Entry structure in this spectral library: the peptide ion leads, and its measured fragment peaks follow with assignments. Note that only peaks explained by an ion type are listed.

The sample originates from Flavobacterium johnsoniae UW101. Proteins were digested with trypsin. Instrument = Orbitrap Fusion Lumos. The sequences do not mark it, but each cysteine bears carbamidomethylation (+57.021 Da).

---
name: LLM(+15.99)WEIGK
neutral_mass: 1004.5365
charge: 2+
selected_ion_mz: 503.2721
mz_values: [129.101, 130.085, 147.112, 159.091, 186.123, 199.179, 204.133, 227.174, 261.125, 306.125, 310.211, 316.128, 317.217, 334.121, 358.191, 374.209, 390.190, 414.732, 428.248, 429.211, 446.259, 446.731, 463.162, 471.274, 576.246, 625.331, 632.337, 715.373, 779.371, 828.456, 892.454]
intensity_values: [13, 6, 10, 5, 8, 100, 38, 30, 8, 10, 5, 16, 48, 31, 12, 11, 4, 9, 11, 5, 20, 7, 36, 4, 16, 5, 55, 54, 69, 17, 21]
ann: ["y1-H2O", "y1-NH3", "y1", "imm W", "y2-H2O", "a2", "y2", "b2", "internal LM(+15.99)", "internal M(+15.99)W-CO", "b3-CH4SO", "internal WE", "y3", "internal M(+15.99)W", "y6-CH4SO(2+)", "b3", "y6(2+)", "y7-CH4SO(2+)", "y4-H2O", "internal WEI", "y4", "y7(2+)", "internal M(+15.99)WE", "prec-CH4SO(2+)", "internal LM(+15.99)WE", "b5-CH4SO", "y5", "y6-CH4SO", "y6", "y7-CH4SO", "y7"]
Estimated confidence: 0.99

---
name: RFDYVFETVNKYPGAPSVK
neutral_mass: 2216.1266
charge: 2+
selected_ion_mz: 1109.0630
mz_values: [185.091, 226.117, 246.180, 266.148, 284.159, 333.211, 410.201, 412.253, 419.201, 430.263, 501.300, 509.269, 655.373, 681.332, 772.876, 773.374, 818.435, 828.400, 929.446, 957.440, 1040.479, 1058.487, 1129.559, 1157.557, 1243.600, 1271.597, 1382.666, 1383.680, 1399.691, 1534.757, 1544.743, 1545.738, 1562.752, 1716.827, 1759.865, 1787.859]
intensity_values: [10, 20, 14, 18, 12, 11, 9, 12, 51, 99, 12, 10, 100, 14, 7, 10, 19, 10, 8, 23, 7, 16, 16, 16, 7, 28, 13, 14, 39, 54, 13, 16, 27, 7, 27, 16]
ann: ["internal PS", "internal PGA", "y2", "internal PSV-H2O", "internal PSV", "y3", "internal YVF", "y4-H2O", "b3", "y4", "y5", "internal PGAPSV", "y7", "b5", "b12-H2O(2+)", "b12-NH3(2+)", "y8", "b6", "a7", "b7", "b8-H2O", "b8", "a9", "b9", "a10", "b10", "b11-NH3", "b11-NH3 13C", "b11", "a12", "b12-H2O", "b12-NH3", "b12", "b14", "a15", "b15"]
Estimated confidence: 0.99

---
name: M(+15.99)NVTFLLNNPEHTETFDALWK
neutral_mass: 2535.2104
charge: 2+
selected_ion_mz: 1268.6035
mz_values: [159.091, 198.087, 249.123, 262.085, 297.155, 316.165, 333.158, 333.191, 361.153, 362.207, 444.190, 446.275, 462.201, 517.312, 591.258, 632.338, 658.354, 705.328, 722.351, 880.453, 1009.495, 1110.542, 1247.600, 1473.694, 1587.736, 1701.780, 1814.861]
intensity_values: [48, 20, 14, 83, 31, 22, 15, 100, 97, 15, 50, 20, 28, 40, 26, 15, 18, 21, 19, 19, 17, 29, 31, 59, 15, 20, 15]
ann: ["imm W", "b2-CH4SO", "internal TF", "b2", "b3-CH4SO", "y2-NH3", "a3", "y2", "b3", "internal TFL", "b4-H2O", "y3", "b4", "y4", "b5-H2O", "y5", "b6-CH4SO", "b6-NH3", "b6", "y7", "y8", "y9", "y10", "y12", "y13", "y14", "y15"]
Estimated confidence: 0.99

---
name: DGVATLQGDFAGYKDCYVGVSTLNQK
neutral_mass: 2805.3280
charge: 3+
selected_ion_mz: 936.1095
mz_values: [173.055, 187.143, 215.138, 228.133, 242.148, 243.107, 244.127, 257.160, 258.143, 272.122, 275.169, 301.113, 343.159, 372.185, 389.212, 416.211, 426.196, 444.207, 485.269, 502.295, 539.279, 603.342, 690.373, 846.463, 945.531, 1061.492, 1108.600, 1268.618, 1383.655, 1511.745]
intensity_values: [19, 21, 15, 18, 17, 13, 19, 15, 29, 100, 12, 11, 16, 28, 36, 16, 28, 12, 15, 13, 19, 16, 40, 62, 19, 13, 11, 20, 12, 16]
ann: ["b2", "internal TL-CO", "internal TL", "internal LN", "internal LQ", "internal NQ", "a3", "y2-H2O", "y2-NH3", "b3", "y2", "internal QGD", "b4", "y3-NH3", "y3", "a5", "b5-H2O", "b5", "y4-NH3", "y4", "b6-H2O", "y5", "y6", "y8", "y9", "y19(2+)", "y10", "y11", "y12", "y13"]
Estimated confidence: 0.99